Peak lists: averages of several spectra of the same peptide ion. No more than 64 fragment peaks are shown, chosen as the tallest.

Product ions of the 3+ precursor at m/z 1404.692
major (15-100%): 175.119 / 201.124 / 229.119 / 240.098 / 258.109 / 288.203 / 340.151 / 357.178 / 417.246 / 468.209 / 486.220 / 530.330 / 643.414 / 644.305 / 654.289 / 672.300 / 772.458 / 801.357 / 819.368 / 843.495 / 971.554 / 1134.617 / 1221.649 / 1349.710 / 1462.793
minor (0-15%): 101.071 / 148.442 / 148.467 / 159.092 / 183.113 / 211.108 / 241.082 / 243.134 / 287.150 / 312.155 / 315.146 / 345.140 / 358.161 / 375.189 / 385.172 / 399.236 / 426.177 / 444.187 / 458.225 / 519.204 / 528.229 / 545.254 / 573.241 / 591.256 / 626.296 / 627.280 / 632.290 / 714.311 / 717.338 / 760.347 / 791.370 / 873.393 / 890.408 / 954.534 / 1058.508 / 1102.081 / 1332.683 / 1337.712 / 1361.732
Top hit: EVEQWFTTQTEELNK[Acetyl]QVVSSSEQLQSYQAEIIELR (confidence 0.99)
Molecular formula: C184H287N47O66
Intensity explained: 87%
Backbone bonds with an ion: 17 of 34
Protein match: Keratin, type I cuticular Ha1 (KRT31, Q15323)
Position in protein: 242-276
Taxon: Homo sapiens
Fragment annotation: y3+ = 417.25, y4+ = 530.33, y10+ = 1221.65, y7+ = 843.50, y5+ = 643.41, y8+ = 971.55, y2+ = 288.20, b5+ = 672.30, y11+ = 1349.71, y6+ = 772.46, y9+ = 1134.62, y1+ = 175.12, b5-H2O+ = 654.29, b6+ = 819.37, b4+ = 486.22, int EQ = 258.11, b4-H2O+ = 468.21, int EQ-H2O = 240.10, a2+ = 201.12, y12+ = 1462.79, a5+ = 644.31, b6-H2O+ = 801.36, b3-H2O+ = 340.15, int VEQ = 357.18, b2+ = 229.12, b3+ = 358.16, int EQW = 444.19, b2-H2O+ = 211.11, int EQW-H2O = 426.18, y11-NH3+ = 1332.68, a4+ = 458.23, immonium W = 159.09, int SEQ = 345.14, y3-H2O+ = 399.24, int QW = 315.15, a6+ = 791.37, int EQWF = 591.26, y8-NH3+ = 954.53, int EL = 243.13, int QW-CO = 287.15, b17-NH3++ = 1058.51, immonium Q = 101.07

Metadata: Derived from Homo sapiens. MS2 fragmentation method: HCD.